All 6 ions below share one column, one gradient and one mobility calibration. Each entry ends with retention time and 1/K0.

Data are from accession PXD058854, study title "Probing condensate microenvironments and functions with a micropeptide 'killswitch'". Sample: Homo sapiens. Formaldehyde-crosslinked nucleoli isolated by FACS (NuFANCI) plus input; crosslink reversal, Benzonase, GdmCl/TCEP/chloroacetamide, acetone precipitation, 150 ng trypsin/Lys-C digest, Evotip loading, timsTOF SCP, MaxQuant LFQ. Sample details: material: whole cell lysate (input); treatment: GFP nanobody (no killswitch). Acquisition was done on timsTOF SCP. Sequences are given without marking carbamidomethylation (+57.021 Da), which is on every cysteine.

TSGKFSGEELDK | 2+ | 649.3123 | 15.3 min | 0.938
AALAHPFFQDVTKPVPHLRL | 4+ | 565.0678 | 42.1 min | 0.873
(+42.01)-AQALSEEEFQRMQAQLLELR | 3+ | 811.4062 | 59.7 min | 1.017
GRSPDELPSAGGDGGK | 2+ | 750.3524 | 14.9 min | 0.972
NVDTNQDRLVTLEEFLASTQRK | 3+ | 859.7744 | 47.9 min | 1.072
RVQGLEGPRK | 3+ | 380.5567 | 11.4 min | 0.717